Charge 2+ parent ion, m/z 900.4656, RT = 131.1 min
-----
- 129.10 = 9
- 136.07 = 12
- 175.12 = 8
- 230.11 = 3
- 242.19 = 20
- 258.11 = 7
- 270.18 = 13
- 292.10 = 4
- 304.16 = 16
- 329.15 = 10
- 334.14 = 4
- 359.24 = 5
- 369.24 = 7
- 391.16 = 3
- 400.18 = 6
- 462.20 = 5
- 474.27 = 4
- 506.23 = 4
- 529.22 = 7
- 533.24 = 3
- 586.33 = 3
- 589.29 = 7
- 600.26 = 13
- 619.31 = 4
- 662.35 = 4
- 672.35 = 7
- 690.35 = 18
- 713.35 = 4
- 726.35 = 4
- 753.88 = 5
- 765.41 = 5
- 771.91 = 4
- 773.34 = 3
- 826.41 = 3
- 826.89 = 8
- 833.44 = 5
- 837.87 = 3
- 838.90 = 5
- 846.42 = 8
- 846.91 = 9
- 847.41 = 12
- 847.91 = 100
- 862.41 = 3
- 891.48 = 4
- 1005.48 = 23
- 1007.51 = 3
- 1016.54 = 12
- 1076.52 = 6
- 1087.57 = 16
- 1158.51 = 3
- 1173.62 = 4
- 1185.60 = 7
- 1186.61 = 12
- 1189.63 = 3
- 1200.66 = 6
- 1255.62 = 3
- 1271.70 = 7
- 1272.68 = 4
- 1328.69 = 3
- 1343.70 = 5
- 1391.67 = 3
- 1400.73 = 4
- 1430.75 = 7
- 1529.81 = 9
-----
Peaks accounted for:
| m/z | ion |
|---|---|
| 1087.57 | y10 |
| 600.26 | b6 |
| 1016.54 | y9 |
| 329.15 | b3 |
| 846.42 | y7 |
| 175.12 | y1 |
| 529.22 | b5 |
| 589.29 | y5 |
| 258.11 | b2 |
| 1271.70 | y12 |
| 1200.66 | y11 |
| 400.18 | b4 |
| 359.24 | y3 |
| 771.91 | y15++ |
| 474.27 | y4 |
| 713.35 | b7 |
| 1400.73 | y13 |
Candidates:
* (cam)-AEAAEAIAGLKEDDAIR: 0.35
* none of these: 0.65

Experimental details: The sample: organism: Synechococcus; treatment: cyanophage infection. Digestion enzyme: trypsin. Fragmentation by HCD; spectra measured on Q Exactive.